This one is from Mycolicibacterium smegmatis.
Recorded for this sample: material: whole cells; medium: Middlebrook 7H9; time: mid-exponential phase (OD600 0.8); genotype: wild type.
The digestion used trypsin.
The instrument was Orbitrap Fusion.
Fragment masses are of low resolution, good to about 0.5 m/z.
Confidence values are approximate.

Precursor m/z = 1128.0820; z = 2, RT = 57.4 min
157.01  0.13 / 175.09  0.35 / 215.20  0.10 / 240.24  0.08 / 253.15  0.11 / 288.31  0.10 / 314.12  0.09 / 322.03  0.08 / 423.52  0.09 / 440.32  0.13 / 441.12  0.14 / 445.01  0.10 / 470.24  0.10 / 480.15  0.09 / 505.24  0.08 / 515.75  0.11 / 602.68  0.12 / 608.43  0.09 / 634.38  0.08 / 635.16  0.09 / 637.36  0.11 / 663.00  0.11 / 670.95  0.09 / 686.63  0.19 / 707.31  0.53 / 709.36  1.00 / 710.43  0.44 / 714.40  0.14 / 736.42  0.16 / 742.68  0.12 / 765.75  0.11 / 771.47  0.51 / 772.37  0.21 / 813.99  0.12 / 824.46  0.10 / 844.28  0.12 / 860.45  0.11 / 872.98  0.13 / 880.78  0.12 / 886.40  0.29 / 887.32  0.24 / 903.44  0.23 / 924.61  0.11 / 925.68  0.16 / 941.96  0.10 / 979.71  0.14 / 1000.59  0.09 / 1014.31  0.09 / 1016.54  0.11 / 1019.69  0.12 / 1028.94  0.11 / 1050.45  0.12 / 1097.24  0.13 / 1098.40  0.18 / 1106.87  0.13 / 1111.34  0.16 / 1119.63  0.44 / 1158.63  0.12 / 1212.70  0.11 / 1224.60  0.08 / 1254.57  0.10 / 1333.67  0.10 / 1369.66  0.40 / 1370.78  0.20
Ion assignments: 175.09 is y1 | 322.03 is y2 | 480.15 is y4 | 771.47 is y7 | 886.40 is y8 | 1098.40 is y10 | 440.32 is b4 | 709.36 is b7 | 1254.57 is b12 | 1369.66 is b13 | 157.01 is y1-18 | 1016.54 is a10 | 710.43 is b7 iso1 | 772.37 is y7 iso1 | 1370.78 is b13 iso1
Proposed peptide: AVLRPGDHVVIPDDAYGGTFR
Chance of being right: 0.99
PTMs: none; Chemical formula: C101H155N29O30; Bonds covered: 9 of 20; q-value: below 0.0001; Source protein: Cystathionine gamma-synthase (metB, I7GDT7); Location: 92-112; Protein's organism: Mycolicibacterium smegmatis; Order not shown by the fragments: A1-R4, P5-D7, H8-I11, A15-G17, G18-T19